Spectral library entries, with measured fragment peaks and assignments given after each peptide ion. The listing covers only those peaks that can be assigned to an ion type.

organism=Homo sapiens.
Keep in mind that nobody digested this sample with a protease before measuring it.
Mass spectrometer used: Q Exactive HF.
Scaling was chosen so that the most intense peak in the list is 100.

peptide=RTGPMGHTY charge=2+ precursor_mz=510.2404
74.06 (14) (imm T)
110.07 (100) (imm H)
136.08 (10) (imm Y)
167.09 (9) (int(GH-CO))
182.08 (17) (y1)
195.09 (5) (int(GH))
239.11 (7) (int(HT))
265.12 (3) (y2-H2O)
283.13 (24) (y2)
402.18 (8) (y3-H2O)
515.28 (11) (a5)
543.27 (9) (b5)
572.30 (10) (a6)
600.29 (92) (b6)
709.35 (56) (a7)
737.35 (62) (b7)
838.40 (29) (b8)
Assignment confidence: very strong

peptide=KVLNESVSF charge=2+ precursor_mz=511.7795
72.08 (68) (imm V)
84.04 (12) (imm E-H2O)
84.08 (74) (imm K-NH3)
86.10 (91) (imm L/I)
120.08 (83) (imm F)
166.09 (100) (y1)
187.11 (9) (int(SV))
211.14 (4) (b2-NH3)
235.11 (9) (y2-H2O)
244.09 (5) (int(NE))
253.12 (73) (y2)
327.20 (4) (int(VLN))
341.26 (5) (b3)
584.34 (7) (b5)
653.36 (8) (b6-H2O)
671.37 (13) (b6)
752.43 (7) (b7-H2O)
770.44 (17) (b7)
Assignment confidence: very strong

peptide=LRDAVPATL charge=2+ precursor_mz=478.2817
72.08 (100) (imm V)
74.06 (22) (imm T)
86.10 (71) (imm L/I)
132.10 (30) (y1)
215.14 (5) (y2-H2O)
233.15 (10) (y2)
253.17 (6) (b2-NH3)
383.23 (5) (y4-H2O)
456.26 (7) (b4)
527.33 (8) (a5)
555.33 (28) (b5)
695.42 (6) (a7)
723.41 (5) (b7)
Assignment confidence: very strong

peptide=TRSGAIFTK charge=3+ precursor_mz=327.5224
84.08 (12) (imm K-NH3)
86.10 (100) (imm L/I)
120.08 (7) (imm F)
129.10 (29) (y1-H2O)
130.09 (5) (y1-NH3)
147.11 (8) (y1)
248.16 (13) (y2)
395.23 (21) (y3)
402.21 (6) (b4)
445.25 (10) (a5)
473.25 (42) (b5)
508.32 (4) (y4)
Assignment confidence: very strong